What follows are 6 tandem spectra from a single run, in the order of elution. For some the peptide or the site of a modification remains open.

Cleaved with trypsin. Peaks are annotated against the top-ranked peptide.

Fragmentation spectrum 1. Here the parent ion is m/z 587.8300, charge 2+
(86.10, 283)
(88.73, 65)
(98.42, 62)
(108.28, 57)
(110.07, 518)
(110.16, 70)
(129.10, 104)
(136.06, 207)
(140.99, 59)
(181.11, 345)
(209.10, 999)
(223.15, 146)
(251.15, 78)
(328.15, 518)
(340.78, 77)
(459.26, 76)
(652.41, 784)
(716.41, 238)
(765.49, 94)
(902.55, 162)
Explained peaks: 716.41: y6+; 209.10: b2+; 459.26: b4+; 902.55: y8-CH4SO+; 328.15: b3-H2O+; 181.11: a2+; 223.15: int HI-CO; 251.15: int HI; 86.10: immonium L/I; 110.07: immonium H
Likeliest peptide: HAHIPVM(+15.99)VVR [60%]
Neutral mass: 1173.645 Da

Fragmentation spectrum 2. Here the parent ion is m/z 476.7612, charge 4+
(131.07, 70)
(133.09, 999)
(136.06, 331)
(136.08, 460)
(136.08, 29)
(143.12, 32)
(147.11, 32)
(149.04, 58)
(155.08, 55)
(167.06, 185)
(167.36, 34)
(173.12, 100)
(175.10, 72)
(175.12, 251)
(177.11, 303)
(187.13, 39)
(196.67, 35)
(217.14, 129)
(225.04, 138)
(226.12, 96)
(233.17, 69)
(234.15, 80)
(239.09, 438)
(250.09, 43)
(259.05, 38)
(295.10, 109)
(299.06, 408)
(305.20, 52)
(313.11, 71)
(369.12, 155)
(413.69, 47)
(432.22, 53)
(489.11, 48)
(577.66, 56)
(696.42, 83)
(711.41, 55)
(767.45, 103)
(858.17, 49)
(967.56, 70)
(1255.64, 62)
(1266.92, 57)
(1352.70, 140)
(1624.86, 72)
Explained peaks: 175.12: y1+; 305.20: y5++; 696.42: y6+; 767.45: y7+; 967.56: y9+; 1255.64: y12+; 1352.70: y13+; 233.17: a2+; 226.12: int PGA; 136.08: immonium Y
Likeliest peptide: LFYKPGAC(+57.02)SLASHIALR [90%]
Neutral mass: 1903.016 Da

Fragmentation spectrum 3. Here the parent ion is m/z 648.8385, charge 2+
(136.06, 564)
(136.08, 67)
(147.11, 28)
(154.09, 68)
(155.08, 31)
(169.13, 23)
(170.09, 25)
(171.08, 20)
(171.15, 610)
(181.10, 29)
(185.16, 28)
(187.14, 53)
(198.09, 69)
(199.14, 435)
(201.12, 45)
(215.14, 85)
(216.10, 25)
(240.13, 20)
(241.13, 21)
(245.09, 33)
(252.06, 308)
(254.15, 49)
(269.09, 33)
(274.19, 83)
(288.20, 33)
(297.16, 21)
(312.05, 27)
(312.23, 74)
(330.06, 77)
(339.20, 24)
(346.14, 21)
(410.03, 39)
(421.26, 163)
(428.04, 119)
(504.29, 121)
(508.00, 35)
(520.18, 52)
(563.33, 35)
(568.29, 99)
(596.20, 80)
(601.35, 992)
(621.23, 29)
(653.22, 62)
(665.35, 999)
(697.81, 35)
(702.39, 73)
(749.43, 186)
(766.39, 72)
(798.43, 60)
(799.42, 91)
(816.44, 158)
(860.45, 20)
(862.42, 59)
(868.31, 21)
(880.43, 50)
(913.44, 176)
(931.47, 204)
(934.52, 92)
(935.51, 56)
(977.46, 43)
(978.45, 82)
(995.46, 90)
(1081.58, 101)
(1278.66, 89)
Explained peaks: 288.20: y2+; 563.33: y5+; 749.43: y7+; 934.52: y9+; 1081.58: y10+; 216.10: b2+; 860.45: y8-NH3+; 198.09: b2-H2O+; 346.14: b3-NH3+
Likeliest peptide: QSFGQVSGAFIR [90%]
Neutral mass: 1295.662 Da

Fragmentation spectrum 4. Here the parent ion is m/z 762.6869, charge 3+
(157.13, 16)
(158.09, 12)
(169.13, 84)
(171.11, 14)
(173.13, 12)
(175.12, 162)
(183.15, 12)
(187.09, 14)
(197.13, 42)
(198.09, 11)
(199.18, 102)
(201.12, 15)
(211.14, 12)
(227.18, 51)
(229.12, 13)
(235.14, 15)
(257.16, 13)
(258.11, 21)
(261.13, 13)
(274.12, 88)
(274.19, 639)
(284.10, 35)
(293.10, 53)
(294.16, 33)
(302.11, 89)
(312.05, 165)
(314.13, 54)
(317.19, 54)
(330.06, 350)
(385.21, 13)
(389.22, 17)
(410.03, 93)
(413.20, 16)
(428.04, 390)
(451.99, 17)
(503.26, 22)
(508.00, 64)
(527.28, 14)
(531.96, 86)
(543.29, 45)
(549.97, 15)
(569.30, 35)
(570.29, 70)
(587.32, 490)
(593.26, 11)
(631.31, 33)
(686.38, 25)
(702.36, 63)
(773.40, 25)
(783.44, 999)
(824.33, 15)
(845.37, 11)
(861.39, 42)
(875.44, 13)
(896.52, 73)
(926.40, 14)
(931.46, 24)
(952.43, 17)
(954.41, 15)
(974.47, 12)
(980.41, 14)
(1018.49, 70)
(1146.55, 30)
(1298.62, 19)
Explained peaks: 175.12: y1+; 317.19: y3+; 503.26: y5+; 631.31: y6+; 702.36: y7+; 773.40: y8+; 931.46: y10+; 1018.49: y11+; 1146.55: y12+; 302.11: b2+; 158.09: y1-NH3+; 284.10: b2-H2O+; 274.12: a2+
Likeliest peptide: DWYSLM(+15.99)NTIQSGTAAQADAAR [90%]
Neutral mass: 2285.039 Da

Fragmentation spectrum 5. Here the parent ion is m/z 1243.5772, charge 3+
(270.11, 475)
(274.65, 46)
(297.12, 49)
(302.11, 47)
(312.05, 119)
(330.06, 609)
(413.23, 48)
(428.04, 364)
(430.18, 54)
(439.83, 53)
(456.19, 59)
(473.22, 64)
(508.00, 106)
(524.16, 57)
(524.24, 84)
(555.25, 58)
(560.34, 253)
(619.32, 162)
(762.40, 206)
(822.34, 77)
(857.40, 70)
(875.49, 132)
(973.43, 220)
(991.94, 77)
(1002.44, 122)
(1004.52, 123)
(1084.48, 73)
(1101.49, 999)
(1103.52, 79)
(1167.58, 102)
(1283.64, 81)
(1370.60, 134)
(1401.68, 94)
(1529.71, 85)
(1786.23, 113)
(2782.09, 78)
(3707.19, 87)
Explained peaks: 560.34: y6+; 762.40: y8+; 875.49: y9+; 1004.52: y10+; 1167.58: y11+; 973.43: b9+; 1101.49: b10+; 1370.60: b13+; 270.11: int PGD; 456.19: int PGDW; 555.25: int PGDWV
Likeliest peptide: VVSSNHADYQPGDWVLGYSGWQDYELSDGSGLVK [60%]
Neutral mass: 3727.710 Da

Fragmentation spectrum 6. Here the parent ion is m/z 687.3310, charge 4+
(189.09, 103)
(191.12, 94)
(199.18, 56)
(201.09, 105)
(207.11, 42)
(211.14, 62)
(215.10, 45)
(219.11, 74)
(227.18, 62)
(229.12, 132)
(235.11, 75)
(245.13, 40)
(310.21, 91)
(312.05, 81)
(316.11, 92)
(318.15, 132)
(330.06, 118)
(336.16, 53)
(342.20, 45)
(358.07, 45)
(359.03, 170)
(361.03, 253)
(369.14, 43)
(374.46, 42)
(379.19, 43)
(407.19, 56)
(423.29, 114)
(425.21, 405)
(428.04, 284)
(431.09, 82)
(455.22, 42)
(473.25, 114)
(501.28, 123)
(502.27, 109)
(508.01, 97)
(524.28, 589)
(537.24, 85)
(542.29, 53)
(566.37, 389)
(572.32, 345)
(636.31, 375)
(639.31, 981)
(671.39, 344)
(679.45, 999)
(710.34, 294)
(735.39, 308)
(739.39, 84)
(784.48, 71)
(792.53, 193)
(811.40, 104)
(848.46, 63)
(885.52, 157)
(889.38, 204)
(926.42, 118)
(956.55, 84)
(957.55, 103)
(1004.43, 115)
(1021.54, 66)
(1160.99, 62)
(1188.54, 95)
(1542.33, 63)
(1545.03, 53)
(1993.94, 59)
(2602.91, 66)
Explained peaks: 425.21: y3+; 524.28: y4+; 639.31: y5+; 710.34: y6+; 811.40: y7+; 926.42: y8+; 189.09: b2+; 336.16: b3+; 407.19: b4+; 245.13: y2-NH3+; 318.15: b3-H2O+; 502.27: b5-H2O+; 342.20: int LLD
Likeliest peptide: TSFALLDAFVDHGFDAIDTADVYSR [90%]
Neutral mass: 2745.295 Da